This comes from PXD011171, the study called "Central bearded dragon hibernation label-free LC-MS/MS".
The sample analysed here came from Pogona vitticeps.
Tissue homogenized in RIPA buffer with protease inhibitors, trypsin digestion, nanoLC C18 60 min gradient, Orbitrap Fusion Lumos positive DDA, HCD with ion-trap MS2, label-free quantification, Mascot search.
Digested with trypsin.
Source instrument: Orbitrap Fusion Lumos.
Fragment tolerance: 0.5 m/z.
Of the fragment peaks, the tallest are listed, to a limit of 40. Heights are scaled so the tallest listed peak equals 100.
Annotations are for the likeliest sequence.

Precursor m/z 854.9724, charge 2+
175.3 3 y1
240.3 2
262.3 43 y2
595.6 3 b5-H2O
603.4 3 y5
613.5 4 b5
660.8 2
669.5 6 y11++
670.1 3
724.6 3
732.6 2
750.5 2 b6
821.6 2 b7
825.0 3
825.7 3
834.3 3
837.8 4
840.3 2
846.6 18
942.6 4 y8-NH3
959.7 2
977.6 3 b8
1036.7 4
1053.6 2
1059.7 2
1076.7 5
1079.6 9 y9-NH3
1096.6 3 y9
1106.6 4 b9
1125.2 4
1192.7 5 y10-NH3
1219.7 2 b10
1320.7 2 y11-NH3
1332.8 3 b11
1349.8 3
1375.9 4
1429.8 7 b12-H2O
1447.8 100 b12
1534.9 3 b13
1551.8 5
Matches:
#1 [Acetyl]-SIEKIHAREILDSR - 0.99
Modified residues: acetylation on the N-terminus
Calculated monoisotopic mass: 1707.9268 Da
Error: +2.0 ppm
Intensity explained: 73%
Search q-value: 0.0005
Organism: Pogona vitticeps
Observed mass: 1707.930 Da
Stretches of unproven order: S1-E3, K4-I5